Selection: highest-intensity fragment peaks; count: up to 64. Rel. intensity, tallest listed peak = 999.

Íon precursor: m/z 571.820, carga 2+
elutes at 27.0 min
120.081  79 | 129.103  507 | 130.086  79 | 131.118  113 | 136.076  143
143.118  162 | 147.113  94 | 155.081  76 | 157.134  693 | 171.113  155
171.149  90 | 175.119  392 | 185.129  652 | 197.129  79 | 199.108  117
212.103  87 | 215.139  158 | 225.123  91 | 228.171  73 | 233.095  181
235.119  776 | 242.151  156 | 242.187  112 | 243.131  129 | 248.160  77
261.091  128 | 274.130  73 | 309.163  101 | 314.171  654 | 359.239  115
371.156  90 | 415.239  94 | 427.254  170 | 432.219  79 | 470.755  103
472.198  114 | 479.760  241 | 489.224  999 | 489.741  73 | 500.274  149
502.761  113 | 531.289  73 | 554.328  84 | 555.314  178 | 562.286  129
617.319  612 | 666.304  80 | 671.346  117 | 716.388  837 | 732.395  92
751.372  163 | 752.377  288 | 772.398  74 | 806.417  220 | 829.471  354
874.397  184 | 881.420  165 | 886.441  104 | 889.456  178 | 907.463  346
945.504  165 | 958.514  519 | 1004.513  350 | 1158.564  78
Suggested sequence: AIEIVKPGC[Carbamidomethyl]R (0.50); AIELVKPGC[Carbamidomethyl]R (0.50)
These differ only by I and L, which have the same mass.
Interpreted peaks (first sequence):
| m/z | ion |
|---|---|
| 489.224 | y4 |
| 716.388 | y6 |
| 157.134 | a2 |
| 314.171 | b3 |
| 185.129 | b2 |
| 617.319 | y5 |
| 958.514 | y8 |
| 175.119 | y1 |
| 829.471 | y7 |
| 479.760 | y8^2 |
| 427.254 | b4 |
| 472.198 | y4-NH3 |
| 470.755 | y8-H2O^2 |
| 309.163 | y5^2 |
| 415.239 | y7^2 |
| 155.081 | internal PG |
| 228.171 | internal VK |

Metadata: Peptides were produced with trypsin as the protease. Measured on Q Exactive Plus (HCD).